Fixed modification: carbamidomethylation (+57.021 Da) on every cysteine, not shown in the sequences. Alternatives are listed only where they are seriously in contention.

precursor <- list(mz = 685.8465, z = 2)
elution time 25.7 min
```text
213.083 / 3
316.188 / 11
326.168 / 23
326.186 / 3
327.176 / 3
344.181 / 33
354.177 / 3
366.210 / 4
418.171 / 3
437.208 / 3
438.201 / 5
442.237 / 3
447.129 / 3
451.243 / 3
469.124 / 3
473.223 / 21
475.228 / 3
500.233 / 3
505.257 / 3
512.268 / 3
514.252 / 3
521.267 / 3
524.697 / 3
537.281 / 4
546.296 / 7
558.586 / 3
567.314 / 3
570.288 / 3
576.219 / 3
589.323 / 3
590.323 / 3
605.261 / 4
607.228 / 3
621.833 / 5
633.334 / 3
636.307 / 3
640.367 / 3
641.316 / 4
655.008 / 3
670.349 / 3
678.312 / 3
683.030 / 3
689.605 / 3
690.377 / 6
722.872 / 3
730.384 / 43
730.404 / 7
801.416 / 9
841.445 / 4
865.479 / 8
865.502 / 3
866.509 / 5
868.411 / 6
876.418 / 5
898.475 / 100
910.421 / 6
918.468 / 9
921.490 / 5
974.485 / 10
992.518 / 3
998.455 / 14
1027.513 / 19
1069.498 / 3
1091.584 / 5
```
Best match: [Acetyl]-STIEPAPSSVGQR
Confidence: 0.99
Modified residues: acetylation on the N-terminus | Precursor error: -3.9 ppm | Matched intensity: 59% | Cleavages seen: 6 of 12 | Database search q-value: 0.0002 | From protein: TetR-family transcriptional regulator (CCNA_01864, A0A0H3C8D2) | Protein's organism: Caulobacter vibrioides | Measured neutral mass: 1369.678 Da
Peak annotations: 213.083 is b2-H2O, 316.188 is a3, 326.168 is b3-H2O, 344.181 is b3, 442.237 is y4-NH3, 473.223 is b4, 505.257 is y10-H2O^2+, 514.252 is y10^2+, 546.296 is y5, 570.288 is b5, 633.334 is y6, 641.316 is b6, 730.384 is y7, 801.416 is y8, 898.475 is y9, 1027.513 is y10

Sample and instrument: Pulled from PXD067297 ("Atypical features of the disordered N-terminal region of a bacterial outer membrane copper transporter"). The sample was prepared from Caulobacter vibrioides NA1000. Experimental condition: strain: NA1000; medium: PYE. Proteolysis: trypsin. What were the spectra measured on? timsTOF Pro.